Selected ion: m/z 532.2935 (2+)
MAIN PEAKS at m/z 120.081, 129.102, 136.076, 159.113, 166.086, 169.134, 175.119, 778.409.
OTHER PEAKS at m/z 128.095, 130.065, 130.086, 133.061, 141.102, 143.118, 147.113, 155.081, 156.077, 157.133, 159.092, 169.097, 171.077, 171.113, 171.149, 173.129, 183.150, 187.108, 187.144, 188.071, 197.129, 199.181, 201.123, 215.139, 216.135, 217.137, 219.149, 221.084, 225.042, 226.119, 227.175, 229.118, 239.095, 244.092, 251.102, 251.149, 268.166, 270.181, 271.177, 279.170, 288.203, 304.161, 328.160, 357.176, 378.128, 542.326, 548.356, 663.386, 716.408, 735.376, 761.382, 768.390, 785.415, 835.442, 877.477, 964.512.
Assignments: y1 = 175.12 | y2 = 288.20 | y4 = 548.36 | y5 = 663.39 | y6 = 778.41 | y7 = 877.48 | y8 = 964.51 | b2 = 187.11 | y2-NH3 = 271.18 | y6-NH3 = 761.38 | b2-H2O = 169.10 | b3-H2O = 268.17 | a2 = 159.11 | int. N[Deamidated]DF = 378.13 | immonium F = 120.08
Ranked matches:
1) VSVN[Deamidated]DFIIR, near certain
Elemental formula: C48H78N12O15
Theoretical neutral mass: 1062.5710 Da
Intensity explained: 40%
Cleavages seen: 7 of 8
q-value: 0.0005
From protein: Pyruvate dehydrogenase protein X component, mitochondrial (Pdhx, Q8BKZ9)
Species: Mus musculus
Neutral mass: 1062.572 Da

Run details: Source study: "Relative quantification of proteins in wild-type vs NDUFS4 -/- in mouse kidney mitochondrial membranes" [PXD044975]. organism=Mus musculus. The sample: material: kidney mitochondrial membranes; genotype: Ndufs4 knockout (-/-); health: Leigh syndrome model; time: age 4-5 weeks. Digestion: trypsin. The instrument was Q Exactive HF, and the fragmentation method was HCD.